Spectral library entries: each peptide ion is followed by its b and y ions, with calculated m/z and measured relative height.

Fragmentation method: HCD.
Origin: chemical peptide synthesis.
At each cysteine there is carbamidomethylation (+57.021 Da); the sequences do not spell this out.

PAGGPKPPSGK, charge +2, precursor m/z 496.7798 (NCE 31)
<peaks>
	147.113  71% [y1]
	169.097  75% [b2]
	204.134  23% [y2]
	226.119  44% [b3]
	283.140  8% [b4]
	291.166  15% [y3]
	384.224  44% [y8++]
	388.219  25% [y4]
	395.216  12% [b9++]
	412.735  53% [y9++]
	448.253  100% [y10++]
	485.272  79% [y5]
	508.288  14% [b6]
	605.341  6% [b7]
	613.367  2% [y6]
	710.420  27% [y7]
	767.441  5% [y8]
	824.462  76% [y9]
	846.447  19% [b10]
	895.500  47% [y10]
</peaks>

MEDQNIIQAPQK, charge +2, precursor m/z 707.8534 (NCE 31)
<peaks>
	147.113  30% [y1]
	261.090  50% [b2]
	275.171  10% [y2]
	372.224  100% [y3]
	376.117  31% [b3]
	443.261  60% [y4]
	504.176  4% [b4]
	520.298  6% [y9++]
	571.320  43% [y5]
	618.219  8% [b5]
	684.404  73% [y6]
	731.303  10% [b6]
	797.488  37% [y7]
	844.387  3% [b7]
	911.531  12% [y8]
	1039.589  6% [y9]
	1043.483  1% [b9]
	1140.535  1% [b10]
	1154.616  19% [y10]
	1268.594  1% [b11]
	1283.659  8% [y11]
</peaks>

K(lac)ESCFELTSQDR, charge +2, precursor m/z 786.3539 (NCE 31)
<peaks>
	175.119  100% [y1]
	330.166  45% [b2]
	360.188  2% [y6++]
	417.198  37% [b3]
	418.204  7% [y3]
	505.237  33% [y4]
	606.284  40% [y5]
	699.298  3% [b11++]
	719.368  78% [y6]
	848.411  32% [y7]
	995.479  49% [y8]
</peaks>

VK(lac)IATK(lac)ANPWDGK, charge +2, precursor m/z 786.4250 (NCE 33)
<peaks>
	147.113  11% [y1]
	204.134  12% [y2]
	300.192  100% [b2]
	319.161  14% [y3]
	413.276  19% [b3]
	484.313  6% [b4]
	505.241  9% [y4]
	602.293  75% [y5]
	716.336  21% [y6]
	787.373  20% [y7]
	987.489  13% [y8]
	1088.537  23% [y9]
	1159.574  28% [y10]
	1272.658  30% [y11]
</peaks>

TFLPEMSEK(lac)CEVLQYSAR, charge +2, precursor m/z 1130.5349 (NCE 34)
<peaks>
	175.119  100% [y1]
	246.156  17% [y2]
	249.123  86% [b2]
	333.188  25% [y3]
	496.251  32% [y4]
	624.310  38% [y5]
	737.394  39% [y6]
	836.462  29% [y7]
	965.505  16% [y8]
</peaks>

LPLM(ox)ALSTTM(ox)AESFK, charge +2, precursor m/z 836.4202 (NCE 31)
<peaks>
	147.113  72% [y1]
	211.144  100% [b2]
	294.181  29% [y2]
	324.228  20% [b3]
	381.213  33% [y3]
	471.264  34% [b4]
	509.232  15% [y9++]
	510.256  7% [y4]
	542.301  46% [b5]
	581.293  56% [y5]
	601.292  17% [y11++]
	655.385  20% [b6]
	674.810  4% [y12++]
	728.328  22% [y6]
	731.352  7% [y13++]
	779.878  25% [y14++]
	829.376  9% [y7]
	843.464  2% [b8]
	930.424  4% [y8]
	1017.456  18% [y9]
	1130.540  35% [y10]
	1201.577  22% [y11]
	1348.612  15% [y12]
	1461.696  12% [y13]
</peaks>

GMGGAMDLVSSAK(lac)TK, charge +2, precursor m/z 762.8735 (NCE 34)
<peaks>
	147.113  18% [y1]
	189.069  16% [b2]
	246.091  9% [b3]
	248.160  18% [y2]
	303.112  5% [b4]
	374.149  15% [b5]
	448.277  31% [y3]
	519.314  18% [y4]
	606.346  26% [y5]
	693.378  100% [y6]
	733.301  7% [b8]
	792.446  72% [y7]
	905.530  35% [y8]
	1020.557  71% [y9]
	1151.598  54% [y10]
	1222.635  10% [y11]
	1279.656  5% [y12]
	1336.678  21% [y13]
</peaks>

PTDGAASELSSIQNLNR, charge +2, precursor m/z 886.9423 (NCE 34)
<peaks>
	175.119  64% [y1]
	199.108  26% [b2]
	289.162  9% [y2]
	314.135  41% [b3]
	371.156  22% [b4]
	402.246  11% [y3]
	442.193  11% [b5]
	513.230  22% [b6]
	516.289  18% [y4]
	644.347  23% [y5]
	757.432  20% [y6]
	844.464  57% [y7]
	931.496  81% [y8]
	1044.580  65% [y9]
	1173.622  59% [y10]
	1260.654  100% [y11]
	1331.691  84% [y12]
	1402.729  24% [y13]
	1459.750  28% [y14]
	1574.777  28% [y15]
</peaks>

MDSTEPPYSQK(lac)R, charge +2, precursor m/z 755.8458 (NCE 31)
<peaks>
	175.119  11% [y1]
	247.075  19% [b2]
	334.107  6% [b3]
	375.235  3% [y2]
	425.725  8% [y6++]
	435.154  3% [b4]
	474.251  70% [y7++]
	503.294  3% [y3]
	564.197  2% [b5]
	590.326  7% [y4]
	753.389  9% [y5]
	850.442  18% [y6]
	921.366  1% [b8]
	947.495  100% [y7]
	1076.537  7% [y8]
	1177.585  3% [y9]
	1264.617  2% [y10]
	1379.644  1% [y11]
</peaks>

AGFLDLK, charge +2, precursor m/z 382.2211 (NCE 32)
<peaks>
	129.066  46% [b2]
	147.113  34% [y1]
	260.197  83% [y2]
	276.134  16% [b3]
	318.192  19% [y5++]
	346.703  1% [y6++]
	375.224  41% [y3]
	389.218  2% [b4]
	488.308  70% [y4]
	504.245  2% [b5]
	635.376  59% [y5]
	692.398  100% [y6]
</peaks>